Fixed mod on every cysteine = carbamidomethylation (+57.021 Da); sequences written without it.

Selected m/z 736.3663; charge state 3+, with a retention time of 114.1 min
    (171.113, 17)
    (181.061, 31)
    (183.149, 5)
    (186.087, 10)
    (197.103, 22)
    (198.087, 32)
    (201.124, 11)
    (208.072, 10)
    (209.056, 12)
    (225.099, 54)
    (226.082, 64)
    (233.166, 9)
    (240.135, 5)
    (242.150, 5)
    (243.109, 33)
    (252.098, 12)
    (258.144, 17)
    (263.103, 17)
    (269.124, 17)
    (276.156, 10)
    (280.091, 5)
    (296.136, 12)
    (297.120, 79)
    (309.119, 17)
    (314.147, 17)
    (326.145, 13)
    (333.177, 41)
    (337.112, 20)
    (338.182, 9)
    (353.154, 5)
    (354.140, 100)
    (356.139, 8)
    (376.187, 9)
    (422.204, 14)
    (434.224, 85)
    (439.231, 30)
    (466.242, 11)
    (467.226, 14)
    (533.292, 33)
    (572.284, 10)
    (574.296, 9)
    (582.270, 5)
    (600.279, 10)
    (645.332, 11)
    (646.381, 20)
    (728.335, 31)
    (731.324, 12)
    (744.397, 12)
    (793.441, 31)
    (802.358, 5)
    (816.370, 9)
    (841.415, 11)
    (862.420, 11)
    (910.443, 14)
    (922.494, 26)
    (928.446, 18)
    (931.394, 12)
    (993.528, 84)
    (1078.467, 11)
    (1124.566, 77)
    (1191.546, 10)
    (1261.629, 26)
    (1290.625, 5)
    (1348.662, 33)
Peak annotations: 171.113 GI internal, 186.087 NA internal, 201.124 IS internal, 225.099 b2-H2O, 226.082 b2-NH3, 242.150 AGI internal, 243.109 b2, 258.144 y2-H2O, 263.103 FD internal, 276.156 y2, 296.136 b3-H2O, 297.120 b3-NH3, 314.147 b3, 333.177 y3, 338.182 ISH internal, 353.154 b4-H2O, 354.140 b4-NH3, 356.139 SHM internal, 376.187 IFD internal, 434.224 y4, 466.242 b5-H2O, 467.226 b5-NH3, 533.292 y5, 646.381 y6, 728.335 b7-H2O, 793.441 y7, 841.415 b8-H2O, 862.420 y15++, 910.443 y16-NH3++, 922.494 y8, 928.446 b9-H2O, 993.528 y9, 1124.566 y10, 1261.629 y11, 1348.662 y12
Putative peptide: QNAGIFDISHMAEFLVTGEK, probability 99%
PTMs: none
Monoisotopic mass: 2206.0729 Da
Precursor mass error: +1.9 ppm

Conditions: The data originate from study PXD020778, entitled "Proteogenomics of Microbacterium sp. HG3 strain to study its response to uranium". The sample was prepared from Microbacterium sp. Sample conditions: strain: HG3. The proteins were cleaved with trypsin. The instrument in this experiment was Q Exactive HF.